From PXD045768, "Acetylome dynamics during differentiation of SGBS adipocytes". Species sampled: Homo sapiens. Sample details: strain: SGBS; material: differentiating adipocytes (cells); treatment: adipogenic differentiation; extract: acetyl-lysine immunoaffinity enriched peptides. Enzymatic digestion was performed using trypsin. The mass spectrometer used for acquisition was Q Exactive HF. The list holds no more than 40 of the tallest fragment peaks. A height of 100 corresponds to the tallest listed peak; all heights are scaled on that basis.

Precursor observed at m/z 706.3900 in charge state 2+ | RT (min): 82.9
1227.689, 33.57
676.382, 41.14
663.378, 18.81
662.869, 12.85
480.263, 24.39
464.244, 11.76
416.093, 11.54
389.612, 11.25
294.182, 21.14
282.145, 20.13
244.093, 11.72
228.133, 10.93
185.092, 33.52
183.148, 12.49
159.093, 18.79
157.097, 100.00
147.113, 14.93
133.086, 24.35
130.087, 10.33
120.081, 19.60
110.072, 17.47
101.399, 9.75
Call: SPPLNLNPVWFK
Posterior probability: 0.99
PTMs: none
Intensity explained: 74%
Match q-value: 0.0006
Observed mass: 1410.765 Da
Peak labels:
1227.689, 33.57 y10
676.382, 41.14 y5
663.378, 18.81 n/a
662.869, 12.85 y11++
480.263, 24.39 y3
464.244, 11.76 n/a
416.093, 11.54 n/a
389.612, 11.25 n/a
294.182, 21.14 y2
282.145, 20.13 b3
244.093, 11.72 n/a
228.133, 10.93 internal LN
185.092, 33.52 b2
183.148, 12.49 n/a
159.093, 18.79 imm. W
157.097, 100.00 a2
147.113, 14.93 y1
133.086, 24.35 n/a
130.087, 10.33 y1-NH3
120.081, 19.60 imm. F
110.072, 17.47 n/a
101.399, 9.75 n/a